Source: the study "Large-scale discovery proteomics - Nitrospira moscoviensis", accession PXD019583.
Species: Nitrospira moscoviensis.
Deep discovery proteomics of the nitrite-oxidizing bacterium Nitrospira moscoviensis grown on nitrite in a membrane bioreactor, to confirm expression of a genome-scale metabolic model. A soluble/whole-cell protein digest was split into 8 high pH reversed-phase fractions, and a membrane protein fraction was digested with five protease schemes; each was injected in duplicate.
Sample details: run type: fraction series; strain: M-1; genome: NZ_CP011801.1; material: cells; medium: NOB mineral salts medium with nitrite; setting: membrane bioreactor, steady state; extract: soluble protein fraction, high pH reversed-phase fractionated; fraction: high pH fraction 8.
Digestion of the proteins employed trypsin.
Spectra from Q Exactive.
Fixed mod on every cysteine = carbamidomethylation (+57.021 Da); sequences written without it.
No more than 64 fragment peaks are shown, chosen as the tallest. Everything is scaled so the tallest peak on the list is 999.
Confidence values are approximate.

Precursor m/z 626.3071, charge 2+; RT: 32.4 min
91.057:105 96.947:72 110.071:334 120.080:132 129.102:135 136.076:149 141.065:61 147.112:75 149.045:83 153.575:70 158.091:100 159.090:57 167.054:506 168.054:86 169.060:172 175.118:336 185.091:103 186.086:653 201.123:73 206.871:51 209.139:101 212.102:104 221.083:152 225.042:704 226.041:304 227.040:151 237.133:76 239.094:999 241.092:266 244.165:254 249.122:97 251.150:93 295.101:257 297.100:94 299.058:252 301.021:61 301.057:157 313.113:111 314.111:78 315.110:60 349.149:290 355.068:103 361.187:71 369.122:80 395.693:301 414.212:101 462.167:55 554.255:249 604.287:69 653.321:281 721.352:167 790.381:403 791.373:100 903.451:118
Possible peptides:
1) GQYLHVSYER	99%
Formula: C56H82N16O17 | Calculated monoisotopic mass: 1250.6044 Da | Mass error: -3.8 ppm | Backbone bonds with an ion: 6 of 9 | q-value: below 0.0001 | From protein: Glucokinase (glk, A0A0K2G7X1) | Observed mass: 1250.600 Da
Assignments: 110.071 -> immonium H | 136.076 -> immonium Y | 158.091 -> a2 | 169.060 -> b2-NH3 | 175.118 -> y1 | 186.086 -> b2 | 349.149 -> b3 | 395.693 -> y6^2 | 414.212 -> int YLH | 554.255 -> y4 | 653.321 -> y5 | 790.381 -> y6